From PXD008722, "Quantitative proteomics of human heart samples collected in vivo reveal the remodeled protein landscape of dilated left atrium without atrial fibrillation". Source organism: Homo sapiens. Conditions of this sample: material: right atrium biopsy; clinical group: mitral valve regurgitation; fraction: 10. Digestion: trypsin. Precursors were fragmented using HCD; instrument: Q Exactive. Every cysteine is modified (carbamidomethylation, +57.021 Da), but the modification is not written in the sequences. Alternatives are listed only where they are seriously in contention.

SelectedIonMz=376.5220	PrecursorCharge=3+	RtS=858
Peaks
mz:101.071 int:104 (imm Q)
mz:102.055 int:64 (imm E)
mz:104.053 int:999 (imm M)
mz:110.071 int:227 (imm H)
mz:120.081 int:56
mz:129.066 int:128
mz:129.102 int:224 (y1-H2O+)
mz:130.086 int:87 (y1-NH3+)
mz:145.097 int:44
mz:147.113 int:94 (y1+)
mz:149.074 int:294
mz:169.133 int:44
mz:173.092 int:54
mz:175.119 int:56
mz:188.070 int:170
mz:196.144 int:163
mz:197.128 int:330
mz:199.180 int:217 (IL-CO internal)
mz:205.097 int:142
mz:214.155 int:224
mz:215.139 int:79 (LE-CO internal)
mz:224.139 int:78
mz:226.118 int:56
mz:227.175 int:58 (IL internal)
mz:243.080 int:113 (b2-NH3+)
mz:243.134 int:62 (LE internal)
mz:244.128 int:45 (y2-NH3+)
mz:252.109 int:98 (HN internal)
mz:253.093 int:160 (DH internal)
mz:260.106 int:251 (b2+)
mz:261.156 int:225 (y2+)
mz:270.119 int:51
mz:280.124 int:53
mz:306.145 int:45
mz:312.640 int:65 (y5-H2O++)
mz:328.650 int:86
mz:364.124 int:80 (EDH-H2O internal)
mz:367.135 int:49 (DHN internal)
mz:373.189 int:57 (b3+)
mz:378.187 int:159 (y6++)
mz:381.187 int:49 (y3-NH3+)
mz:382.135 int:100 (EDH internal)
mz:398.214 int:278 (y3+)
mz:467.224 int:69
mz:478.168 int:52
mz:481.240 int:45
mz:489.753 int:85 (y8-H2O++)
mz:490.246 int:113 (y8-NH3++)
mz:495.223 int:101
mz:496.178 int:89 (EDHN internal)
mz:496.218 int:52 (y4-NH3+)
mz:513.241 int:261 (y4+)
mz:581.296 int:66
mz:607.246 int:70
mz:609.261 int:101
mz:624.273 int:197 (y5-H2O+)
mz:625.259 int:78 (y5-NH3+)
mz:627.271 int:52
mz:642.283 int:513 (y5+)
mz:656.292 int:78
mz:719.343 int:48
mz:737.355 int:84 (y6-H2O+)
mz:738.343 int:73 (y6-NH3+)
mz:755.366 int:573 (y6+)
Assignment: MQILEDHNK, 0.99
Mods: none; Molecular formula: C47H78N14O16S; Monoisotopic mass: 1126.5441 Da; Order taken from the database: M1-Q2